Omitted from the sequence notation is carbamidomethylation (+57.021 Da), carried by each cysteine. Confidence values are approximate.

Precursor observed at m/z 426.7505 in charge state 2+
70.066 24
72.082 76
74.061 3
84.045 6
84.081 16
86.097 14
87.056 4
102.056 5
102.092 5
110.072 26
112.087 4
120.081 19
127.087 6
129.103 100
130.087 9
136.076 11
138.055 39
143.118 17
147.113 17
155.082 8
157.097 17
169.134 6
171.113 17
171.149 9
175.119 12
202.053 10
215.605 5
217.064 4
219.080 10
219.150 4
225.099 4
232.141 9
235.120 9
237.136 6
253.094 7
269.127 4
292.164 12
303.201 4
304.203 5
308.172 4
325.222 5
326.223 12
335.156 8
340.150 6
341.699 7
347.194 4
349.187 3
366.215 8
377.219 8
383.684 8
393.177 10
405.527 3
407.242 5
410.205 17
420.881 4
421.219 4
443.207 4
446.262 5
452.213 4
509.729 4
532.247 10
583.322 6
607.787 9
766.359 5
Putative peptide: VAVHVAEK
Probability: 0.99
Modified residues: none; Chemical formula: C38H65N11O11; Mass error: -0.1 ppm; Share of listed intensity explained: 47%; Bond coverage: 6 of 7; Stretches of unproven order: A6-E7
Annotated peaks:
mz,ion
72.082,V immonium
84.045,E-H2O immonium
84.081,K-NH3 immonium
102.056,E immonium
110.072,H immonium
129.103,y_1-H2O
130.087,y_1-NH3
143.118,a_2
147.113,y_1
171.113,b_2
292.164,y_5(2+)
308.172,AVH internal
341.699,y_6(2+)
347.194,y_3
377.219,y_7(2+)
407.242,b_4
446.262,y_4
583.322,y_5

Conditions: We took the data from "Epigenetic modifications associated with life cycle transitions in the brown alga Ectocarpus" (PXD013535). The biological material was derived from Ectocarpus siliculosus. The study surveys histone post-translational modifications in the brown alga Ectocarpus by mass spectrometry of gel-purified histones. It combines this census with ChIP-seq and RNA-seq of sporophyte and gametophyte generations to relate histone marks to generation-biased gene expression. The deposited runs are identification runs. Protease for the digest: trypsin. Instrument used: Q Exactive HF-X. Fragmentation used: HCD.